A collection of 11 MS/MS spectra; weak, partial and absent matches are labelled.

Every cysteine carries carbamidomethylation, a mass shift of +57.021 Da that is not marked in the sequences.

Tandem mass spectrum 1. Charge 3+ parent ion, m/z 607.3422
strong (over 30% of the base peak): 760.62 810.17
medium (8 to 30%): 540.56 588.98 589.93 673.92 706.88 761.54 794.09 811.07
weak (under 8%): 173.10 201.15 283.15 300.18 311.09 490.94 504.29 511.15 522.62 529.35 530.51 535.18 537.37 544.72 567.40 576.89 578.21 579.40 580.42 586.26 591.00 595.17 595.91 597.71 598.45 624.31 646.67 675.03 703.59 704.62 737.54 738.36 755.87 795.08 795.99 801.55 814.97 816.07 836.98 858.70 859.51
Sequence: SLVNNLVVGVSTGFEKR with an M+1 precursor (0.99)
Modified residues: none
Calculated monoisotopic mass: 1817.9999 Da
Matched intensity: 52%
Backbone bonds with an ion: 7 of 16
Source protein: Large ribosomal subunit protein uL6 alpha-beta domain-containing protein (CHLRE_09g415950v5, A8J503)
Protein positions: 95-111
Protein's organism: Chlamydomonas reinhardtii
Fragment annotation: 173.10 (a2+) | 201.15 (b2+) | 540.56 (y10++ or y15+++) | 578.21 (y16+++) | 589.93 (y11++) | 646.67 (y12++) | 703.59 (y13++) | 737.54 (y6+) | 738.36 (y6+ M+1) | 760.62 (y14++) | 810.17 (y15++)

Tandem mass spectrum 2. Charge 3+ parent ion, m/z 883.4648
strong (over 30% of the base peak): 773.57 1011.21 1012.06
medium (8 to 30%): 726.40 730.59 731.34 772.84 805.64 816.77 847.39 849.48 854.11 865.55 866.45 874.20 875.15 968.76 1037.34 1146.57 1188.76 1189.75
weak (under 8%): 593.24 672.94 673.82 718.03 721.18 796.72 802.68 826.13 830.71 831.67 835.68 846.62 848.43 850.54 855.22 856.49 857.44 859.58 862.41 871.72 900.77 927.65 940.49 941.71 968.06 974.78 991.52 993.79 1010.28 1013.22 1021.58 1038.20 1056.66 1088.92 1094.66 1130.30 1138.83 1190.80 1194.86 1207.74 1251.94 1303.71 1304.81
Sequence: AEGVDAAVRAPGLHDPIEPEYSILK with an M+1 precursor (0.99)
Modified residues: none
Calculated monoisotopic mass: 2646.3653 Da
Matched intensity: 23%
Backbone bonds with an ion: 10 of 24
Source protein: Low-CO2 inducible protein LCIC (LciC, Q75NZ1)
Protein positions: 215-239
Protein's organism: Chlamydomonas reinhardtii
Fragment annotation: 726.40 (y20+++) | 730.59 (b15++) | 816.77 (y23+++) | 849.48 (y7+) | 940.49 (b10+) | 968.06 (y17++) | 1037.34 (b11+) | 1038.20 (b11+ M+1) | 1146.57 (y21++) | 1188.76 (y10+) | 1189.75 (y10+ M+1) | 1207.74 (b13+) | 1303.71 (y11+) | 1304.81 (y11+ M+1)

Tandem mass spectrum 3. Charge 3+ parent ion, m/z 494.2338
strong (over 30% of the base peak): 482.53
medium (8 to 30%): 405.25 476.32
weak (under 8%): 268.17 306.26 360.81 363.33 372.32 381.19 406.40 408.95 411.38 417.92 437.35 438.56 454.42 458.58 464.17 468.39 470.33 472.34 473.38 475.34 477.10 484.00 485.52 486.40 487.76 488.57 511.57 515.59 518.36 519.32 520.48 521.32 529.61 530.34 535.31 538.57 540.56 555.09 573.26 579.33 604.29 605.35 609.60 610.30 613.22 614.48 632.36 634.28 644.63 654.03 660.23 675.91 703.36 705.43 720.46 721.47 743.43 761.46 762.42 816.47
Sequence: YHSGGASTN(deam)SIVMR (0.98)
Modified residues: deamidation on N9
Calculated monoisotopic mass: 1479.6776 Da
Matched intensity: 53%
Backbone bonds with an ion: 4 of 13
Fragment annotation: 405.25 (y3+) | 406.40 (y3+ M+1) | 411.38 (y7++) | 482.53 (b10++) | 518.36 (y4+) | 519.32 (y4+ M+1) | 703.36 (y6-NH3+) | 720.46 (y6+) | 721.47 (y6+ M+1)

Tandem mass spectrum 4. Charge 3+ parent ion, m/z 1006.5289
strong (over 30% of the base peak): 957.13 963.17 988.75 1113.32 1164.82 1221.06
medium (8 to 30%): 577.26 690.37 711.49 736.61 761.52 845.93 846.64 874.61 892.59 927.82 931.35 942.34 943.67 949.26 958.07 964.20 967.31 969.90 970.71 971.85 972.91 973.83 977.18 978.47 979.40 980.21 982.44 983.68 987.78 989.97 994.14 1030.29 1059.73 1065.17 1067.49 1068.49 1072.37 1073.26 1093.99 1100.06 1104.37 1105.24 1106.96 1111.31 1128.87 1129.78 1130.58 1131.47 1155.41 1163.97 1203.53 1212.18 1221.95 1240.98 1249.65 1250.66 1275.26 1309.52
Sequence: EM(ox)FGLRVPIISVVIGEGGSGGALAIGCANR with an M+1 precursor (0.90)
Modified residues: oxidation on M2
Calculated monoisotopic mass: 3015.5634 Da
Matched intensity: 18%
Backbone bonds with an ion: 5 of 29
Source protein: acetyl-CoA carboxytransferase (CHLRE_12g519100v5, A8J646)
Protein positions: 251-280
Protein's organism: Chlamydomonas reinhardtii
Fragment annotation: 577.26 (y5+) | 690.37 (y6+) | 761.52 (y7+) | 874.61 (y8+) | 1059.73 (y11+ or b9+) | 1072.37 (b22++) | 1128.87 (b23++) | 1203.53 (y13+ or y25-H2O++) | 1221.06 (b25++) | 1249.65 (b26++)

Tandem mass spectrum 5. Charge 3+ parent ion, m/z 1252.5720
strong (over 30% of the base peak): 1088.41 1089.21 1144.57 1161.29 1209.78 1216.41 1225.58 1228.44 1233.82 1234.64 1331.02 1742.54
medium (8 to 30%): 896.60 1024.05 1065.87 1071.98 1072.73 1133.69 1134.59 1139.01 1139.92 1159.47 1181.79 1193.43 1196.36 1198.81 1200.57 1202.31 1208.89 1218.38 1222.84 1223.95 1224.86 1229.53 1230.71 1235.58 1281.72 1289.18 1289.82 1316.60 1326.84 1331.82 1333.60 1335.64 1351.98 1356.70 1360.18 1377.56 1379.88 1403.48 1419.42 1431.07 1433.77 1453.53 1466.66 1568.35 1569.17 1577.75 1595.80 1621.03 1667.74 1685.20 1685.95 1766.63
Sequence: EIFNDPKVDADFLANVDALAEDAFDDQCTGANPR with an M+2 precursor (0.55)
Fragment annotation: 1133.69 (y10+) | 1134.59 (y10+ M+1) | 1144.57 (b21++) | 1202.31 (b22++) | 1466.66 (y13+) | 1568.35 (y29++) | 1577.75 (y14-H2O+) | 1595.80 (y14+) | 1621.03 (b29++) | 1685.20 (b31++)

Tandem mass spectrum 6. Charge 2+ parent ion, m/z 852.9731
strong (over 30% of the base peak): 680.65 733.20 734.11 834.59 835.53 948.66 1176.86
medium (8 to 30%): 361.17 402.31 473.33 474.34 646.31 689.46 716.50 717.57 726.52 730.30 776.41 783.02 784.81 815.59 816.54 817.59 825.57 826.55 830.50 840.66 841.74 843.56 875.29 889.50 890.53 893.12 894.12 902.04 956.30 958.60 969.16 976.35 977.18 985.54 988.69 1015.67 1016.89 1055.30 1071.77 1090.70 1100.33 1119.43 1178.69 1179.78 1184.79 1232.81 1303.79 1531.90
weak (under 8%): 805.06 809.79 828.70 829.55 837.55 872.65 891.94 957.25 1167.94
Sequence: ALELVYSLVNEANIR with an M+1 precursor (0.90)
Modified residues: none
Calculated monoisotopic mass: 1702.9254 Da
Matched intensity: 19%
Backbone bonds with an ion: 7 of 14
Source protein: AP-1 complex subunit gamma (CHLRE_16g676650v5, A0A2K3CVC5)
Protein positions: 364-378
Protein's organism: Chlamydomonas reinhardtii
Fragment annotation: 402.31 (y3+) | 473.33 (y4+) | 689.46 (b6+) | 716.50 (y6+) | 717.57 (y6+ M+1) | 776.41 (b7+) | 815.59 (y7+) | 816.54 (y7+ M+1) | 843.56 (p-H2O++) | 872.65 (b8-NH3+) | 889.50 (b8+) | 988.69 (b9+) | 1015.67 (y9+) | 1178.69 (y10+) | 1179.78 (y10+ M+1)

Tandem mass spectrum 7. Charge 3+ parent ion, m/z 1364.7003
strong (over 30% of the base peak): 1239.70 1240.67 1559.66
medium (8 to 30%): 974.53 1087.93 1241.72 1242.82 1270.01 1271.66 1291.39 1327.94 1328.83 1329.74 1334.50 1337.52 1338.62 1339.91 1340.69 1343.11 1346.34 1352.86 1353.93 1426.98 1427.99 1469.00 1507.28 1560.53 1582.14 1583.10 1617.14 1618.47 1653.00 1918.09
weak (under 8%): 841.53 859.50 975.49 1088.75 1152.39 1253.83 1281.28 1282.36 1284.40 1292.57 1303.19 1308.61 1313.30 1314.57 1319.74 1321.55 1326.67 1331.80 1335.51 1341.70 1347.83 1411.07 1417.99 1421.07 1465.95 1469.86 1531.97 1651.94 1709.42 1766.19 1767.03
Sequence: TTIETEALDPSLIFEQEPAQ(deam)ILDALLPLYMSSCLLR (0.65) or TTIETEALDPSLIFEQ(deam)EPAQILDALLPLYMSSCLLR (0.10) or TTIETEALDPSLIFEQEPAQILDALLPLYMSSCLLR with an M+1 precursor (0.05)
Fragment annotation under the best match: 841.53 (b8-H2O+) | 859.50 (b8+) | 974.53 (b9+) | 975.49 (b9+ M+1) | 1239.70 (y10+) | 1240.67 (y10+ M+1) | 1253.83 (b12-H2O+) | 1271.66 (b12+) | 1281.28 (y22++) | 1352.86 (y11+) | 1353.93 (y11+ M+1) | 1465.95 (y12+) | 1531.97 (b14+) | 1559.66 (y27++) | 1651.94 (y14+) | 1709.42 (y30++) | 1918.09 (b17+)

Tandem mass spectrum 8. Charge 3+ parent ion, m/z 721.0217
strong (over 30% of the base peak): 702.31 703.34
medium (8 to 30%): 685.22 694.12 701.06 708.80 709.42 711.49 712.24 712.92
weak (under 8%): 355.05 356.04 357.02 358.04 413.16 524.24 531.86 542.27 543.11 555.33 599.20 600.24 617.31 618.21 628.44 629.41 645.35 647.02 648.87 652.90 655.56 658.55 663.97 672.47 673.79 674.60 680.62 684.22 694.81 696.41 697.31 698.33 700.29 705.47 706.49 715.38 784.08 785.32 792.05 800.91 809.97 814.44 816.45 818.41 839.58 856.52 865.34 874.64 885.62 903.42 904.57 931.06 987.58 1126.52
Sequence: SVLLEGNTPSQMSTPNLDEK with an M+1 precursor (0.99)
Modified residues: none
Calculated monoisotopic mass: 2159.0416 Da
Matched intensity: 16%
Backbone bonds with an ion: 9 of 19
Fragment annotation: 413.16 (b4+) | 524.24 (b5-H2O+) | 542.27 (b5+) | 543.11 (b5+ M+1) | 599.20 (b6+) | 673.79 (y12++) | 685.22 (a7+) | 809.97 (y15++) | 814.44 (b8+) | 816.45 (y7+) | 903.42 (y8+) | 904.57 (y8+ M+1) | 931.06 (y17++) | 987.58 (y18++) | 1126.52 (b11+)

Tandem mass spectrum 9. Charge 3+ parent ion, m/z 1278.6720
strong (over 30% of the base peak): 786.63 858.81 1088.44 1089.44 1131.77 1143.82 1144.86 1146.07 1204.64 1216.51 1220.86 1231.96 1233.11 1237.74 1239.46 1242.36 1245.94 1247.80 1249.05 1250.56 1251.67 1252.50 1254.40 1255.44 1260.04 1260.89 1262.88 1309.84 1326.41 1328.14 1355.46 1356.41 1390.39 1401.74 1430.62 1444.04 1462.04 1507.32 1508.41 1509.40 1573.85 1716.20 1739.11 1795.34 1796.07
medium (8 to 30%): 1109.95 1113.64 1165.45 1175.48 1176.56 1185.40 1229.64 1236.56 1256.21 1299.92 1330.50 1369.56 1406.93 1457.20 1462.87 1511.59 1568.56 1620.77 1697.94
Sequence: no reliable match

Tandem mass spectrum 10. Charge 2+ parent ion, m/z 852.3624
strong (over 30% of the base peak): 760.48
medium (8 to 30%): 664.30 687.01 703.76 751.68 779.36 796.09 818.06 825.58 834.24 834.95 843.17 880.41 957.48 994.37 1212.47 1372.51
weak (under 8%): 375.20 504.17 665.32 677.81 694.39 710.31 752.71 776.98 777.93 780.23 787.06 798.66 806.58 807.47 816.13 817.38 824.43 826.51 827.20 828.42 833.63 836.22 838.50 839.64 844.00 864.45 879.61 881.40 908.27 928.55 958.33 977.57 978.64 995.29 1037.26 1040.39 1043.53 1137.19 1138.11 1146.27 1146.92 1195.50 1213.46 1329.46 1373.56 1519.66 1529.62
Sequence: IAFCW(diox)NTDCESLR (0.90)
Modified residues: dioxidation on W5
Calculated monoisotopic mass: 1702.7079 Da
Matched intensity: 54%
Backbone bonds with an ion: 11 of 12
Source protein: Uncharacterized protein (CHLRE_07g321400v5, A0A2K3DJ22)
Protein positions: 1086-1098
Protein's organism: Chlamydomonas reinhardtii
Fragment annotation: 375.20 (y3+) | 504.17 (y4+) | 664.30 (y5+) | 665.32 (y5+ M+1) | 687.01 (y10++) | 710.31 (b5+) | 760.48 (y11++) | 779.36 (y6+) | 780.23 (y6+ M+1) | 796.09 (y12++) | 824.43 (b6+) | 843.17 (p-H2O++) | 880.41 (y7+) | 881.40 (y7+ M+1) | 908.27 (b7-NH3+) | 994.37 (y8+) | 995.29 (y8+ M+1) | 1040.39 (b8+) | 1195.50 (y9-NH3+) | 1212.47 (y9+) | 1213.46 (y9+ M+1) | 1329.46 (b10+) | 1372.51 (y10+) | 1373.56 (y10+ M+1) | 1519.66 (y11+) | 1529.62 (b12+)

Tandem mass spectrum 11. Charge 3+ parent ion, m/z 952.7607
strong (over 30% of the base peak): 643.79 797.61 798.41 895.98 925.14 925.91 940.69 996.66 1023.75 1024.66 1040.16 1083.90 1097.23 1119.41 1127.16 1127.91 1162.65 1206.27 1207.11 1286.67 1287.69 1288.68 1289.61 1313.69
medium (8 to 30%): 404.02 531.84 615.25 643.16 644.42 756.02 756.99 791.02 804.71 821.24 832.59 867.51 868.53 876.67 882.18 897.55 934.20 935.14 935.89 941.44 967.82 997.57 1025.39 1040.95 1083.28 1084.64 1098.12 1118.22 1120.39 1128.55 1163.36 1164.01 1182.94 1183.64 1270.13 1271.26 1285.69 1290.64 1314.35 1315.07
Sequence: QTSGASASSSGGSGPGSEADDIKQLEEM(ox)R with an M+1 precursor (0.85)
Modified residues: oxidation on M28
Calculated monoisotopic mass: 2854.2523 Da
Matched intensity: 29%
Backbone bonds with an ion: 13 of 28
Source protein: Uncharacterized protein (CHLRE_12g521050v5, A0A2K3D424)
Protein positions: 51-79
Protein's organism: Chlamydomonas reinhardtii
Fragment annotation: 531.84 (y8++) | 804.71 (y24+++) | 821.24 (y6+) | 867.51 (y15++) | 895.98 (y16++) | 897.55 (b21++) | 967.82 (y18++) | 996.66 (y19++) | 1040.16 (y20++) | 1083.90 (y21++) | 1127.16 (y22++) | 1162.65 (y23++) | 1206.27 (y24++) | 1270.13 (y26++) | 1313.69 (y27++)

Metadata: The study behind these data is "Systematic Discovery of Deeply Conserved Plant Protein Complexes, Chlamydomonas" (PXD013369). Sample origin: Chlamydomonas reinhardtii. Enzymatic digestion was performed using trypsin. Fragments were measured at unit resolution, so match them within 0.5 m/z.